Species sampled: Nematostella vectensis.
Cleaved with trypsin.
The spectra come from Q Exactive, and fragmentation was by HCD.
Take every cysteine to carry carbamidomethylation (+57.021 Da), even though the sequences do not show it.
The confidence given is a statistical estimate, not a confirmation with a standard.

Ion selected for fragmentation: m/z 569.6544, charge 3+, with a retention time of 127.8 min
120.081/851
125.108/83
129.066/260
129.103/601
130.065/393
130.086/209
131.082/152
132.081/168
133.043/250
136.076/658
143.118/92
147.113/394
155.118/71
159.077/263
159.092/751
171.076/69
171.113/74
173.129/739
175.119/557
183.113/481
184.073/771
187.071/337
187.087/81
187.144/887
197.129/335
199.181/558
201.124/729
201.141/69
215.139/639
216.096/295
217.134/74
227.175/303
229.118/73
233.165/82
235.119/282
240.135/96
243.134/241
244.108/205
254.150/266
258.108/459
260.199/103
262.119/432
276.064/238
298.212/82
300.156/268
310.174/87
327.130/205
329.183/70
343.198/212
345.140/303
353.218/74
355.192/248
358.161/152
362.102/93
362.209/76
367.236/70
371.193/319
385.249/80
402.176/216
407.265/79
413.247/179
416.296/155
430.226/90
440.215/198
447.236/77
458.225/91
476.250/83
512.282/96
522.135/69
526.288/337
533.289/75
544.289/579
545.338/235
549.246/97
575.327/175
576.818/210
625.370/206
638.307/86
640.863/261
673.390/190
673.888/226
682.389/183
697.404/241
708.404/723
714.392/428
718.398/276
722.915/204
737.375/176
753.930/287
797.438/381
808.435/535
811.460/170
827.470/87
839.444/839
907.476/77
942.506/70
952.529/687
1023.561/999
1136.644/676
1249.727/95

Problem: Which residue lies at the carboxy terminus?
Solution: Arginine [R].

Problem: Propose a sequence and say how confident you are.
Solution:
- ISAGEILALMYEIKR (confidence 99%)

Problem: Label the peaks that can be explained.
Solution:
| m/z | ion |
|---|---|
| 175.12 | y1 +R |
| 416.30 | y3 +IK |
| 545.34 | y4 +E |
| 708.40 | y5 +Y |
| 839.44 | y6 +M |
| 952.53 | y7 +L |
| 1023.56 | y8 +A |
| 512.28 | y8++ |
| 1136.64 | y9 +L |
| 1249.73 | y10 +I |
| 625.37 | y10++ |
| 718.40 | y12++ +GE |
| 753.93 | y13++ +A |
| 797.44 | y14++ +S |
| 201.12 | b2 +IS |
| 329.18 | b4 +AG |
| 458.23 | b5 +E |
| 183.11 | b2-H2O |
| 254.15 | b3-H2O |
| 440.22 | b5-H2O |
| 173.13 | a2 |
| 430.23 | a5 |
| 216.10 | internal-SAG |
| 258.11 | internal-AGE |
| 298.21 | internal-ILA |
| 300.16 | internal-GEI |
| 345.14 | internal-SAGE |
| 371.19 | internal-AGEI |
| 136.08 | Imm-Y |

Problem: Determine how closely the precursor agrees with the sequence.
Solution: The theoretical value, m/z 569.6552, yields a relative error of -1.4 ppm.

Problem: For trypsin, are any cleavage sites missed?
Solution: 1 (after K14).

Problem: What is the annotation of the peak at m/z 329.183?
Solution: m/z 329.183 represents b4, namely the first 4 residues (ISAG), charge 1+.

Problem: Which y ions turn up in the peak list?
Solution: y1, y3, y4, y5, y6, y7, y8, y9, y10, y12, y13 and y14.